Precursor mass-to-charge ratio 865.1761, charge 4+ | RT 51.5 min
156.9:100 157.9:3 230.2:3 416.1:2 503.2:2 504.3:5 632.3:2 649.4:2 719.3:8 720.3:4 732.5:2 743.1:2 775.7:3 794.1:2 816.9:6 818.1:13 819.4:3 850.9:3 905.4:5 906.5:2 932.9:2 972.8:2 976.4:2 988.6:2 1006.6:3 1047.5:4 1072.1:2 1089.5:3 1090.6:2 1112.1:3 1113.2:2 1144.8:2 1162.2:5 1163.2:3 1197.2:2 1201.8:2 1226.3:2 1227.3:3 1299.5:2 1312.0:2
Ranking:
1) TQPLHRVLQKPSVFGSDSDDDETSVSESLQR: 90%
Modifications: none
Elemental formula: C145H233N43O55
Calculated monoisotopic mass: 3456.6757 Da
Backbone bonds with an ion: 8 of 30
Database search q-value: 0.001
Protein match: Nuclear speckle splicing regulatory protein 1 (Nsrp1, Q5NCR9)
Residues: 16-46
Taxon: Mus musculus
Residues the ladder does not order: T1-Q2, P3-V13, F14-D21, S24-V25, S28-R31
Annotated peaks: y1-H2O at 156.9; b2 at 230.2; y4 at 503.2; y5 at 632.3; y6 at 719.3; y6 13C at 720.3; b13++ at 743.1; b22+++ or y7 at 818.1; y8 at 905.4; y8 13C at 906.5; y9 at 1006.6; b21++ at 1162.2

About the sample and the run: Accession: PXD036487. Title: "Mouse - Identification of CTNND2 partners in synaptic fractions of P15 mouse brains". In terms of species, the sample is from Mus musculus. Brain subcellular fractionation gave CHAPS-solubilised synaptic membranes; co-IP used anti-CTNND2 or IgG cross-linked to protein G magnetic beads; on-bead trypsin/LysC digestion; C18 StageTip desalting; LC-MS/MS on an Orbitrap Fusion. enzyme=trypsin. Mass spectrometer Orbitrap Fusion, fragmentation HCD. MS2 resolution: low (0.5 m/z tolerance).